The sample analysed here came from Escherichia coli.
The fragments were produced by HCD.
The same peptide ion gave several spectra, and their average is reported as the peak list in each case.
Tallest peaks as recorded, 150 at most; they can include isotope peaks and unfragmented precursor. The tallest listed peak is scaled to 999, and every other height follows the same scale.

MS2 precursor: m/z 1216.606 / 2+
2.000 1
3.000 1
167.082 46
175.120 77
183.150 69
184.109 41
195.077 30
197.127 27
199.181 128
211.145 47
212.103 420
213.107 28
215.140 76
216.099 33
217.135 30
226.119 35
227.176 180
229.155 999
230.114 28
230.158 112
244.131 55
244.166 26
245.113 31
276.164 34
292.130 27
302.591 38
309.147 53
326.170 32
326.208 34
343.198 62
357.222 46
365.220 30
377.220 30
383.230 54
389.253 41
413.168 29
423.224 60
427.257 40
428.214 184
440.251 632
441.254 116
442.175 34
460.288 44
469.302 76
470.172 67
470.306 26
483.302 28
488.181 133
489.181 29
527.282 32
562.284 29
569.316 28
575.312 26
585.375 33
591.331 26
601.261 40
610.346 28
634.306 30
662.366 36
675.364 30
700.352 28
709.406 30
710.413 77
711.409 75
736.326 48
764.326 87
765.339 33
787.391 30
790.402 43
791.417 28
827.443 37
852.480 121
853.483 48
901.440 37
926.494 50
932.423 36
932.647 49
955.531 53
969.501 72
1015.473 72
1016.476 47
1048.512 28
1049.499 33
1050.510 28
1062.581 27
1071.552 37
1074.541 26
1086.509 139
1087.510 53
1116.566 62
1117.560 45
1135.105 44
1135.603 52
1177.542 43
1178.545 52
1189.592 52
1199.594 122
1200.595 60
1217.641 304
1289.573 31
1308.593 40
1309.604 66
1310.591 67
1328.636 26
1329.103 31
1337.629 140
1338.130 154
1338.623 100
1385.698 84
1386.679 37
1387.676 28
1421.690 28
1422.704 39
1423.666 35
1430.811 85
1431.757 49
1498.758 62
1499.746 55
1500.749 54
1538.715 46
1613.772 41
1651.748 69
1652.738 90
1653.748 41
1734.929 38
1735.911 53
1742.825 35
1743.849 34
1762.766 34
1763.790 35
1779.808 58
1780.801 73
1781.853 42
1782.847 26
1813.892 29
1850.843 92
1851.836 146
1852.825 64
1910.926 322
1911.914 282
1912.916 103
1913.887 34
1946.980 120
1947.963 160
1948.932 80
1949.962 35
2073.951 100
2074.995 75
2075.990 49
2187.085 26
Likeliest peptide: ILELLAQN[+0.9840]DIMEEQEAMALTR, probability 0.90
Theoretical neutral mass: 2431.1975 Da; Matched intensity: 16%; Cleavages seen: 16 of 20; Source protein: Bifunctional glutamine synthetase adenylyltransferase/adenylyl-removing enzyme (glnE, P30870); Residues: 882-902
Peak labels:
175.120,y1+
199.181,a2+
227.176,b2+
276.164,y2+
389.253,y3+
460.288,y4+
469.302,b4+
470.306,b4+ 13C
591.331,y5+
662.366,y6+
791.417,y7+
901.440,y8-H2O+
1048.512,y9+
1049.499,y9+ 13C
1050.510,y9+ 13C2
1177.542,y10+
1178.545,y10+ 13C
1308.593,y11+
1421.690,y12+
1422.704,y12+ 13C
1651.748,y14+
1652.738,y14+ 13C
1653.748,y14+ 13C2
1762.766,y15-NH3+
1763.790,y15-NH3+ 13C
1779.808,y15+
1780.801,y15+ 13C
1850.843,y16+
1851.836,y16+ 13C
1852.825,y16+ 13C2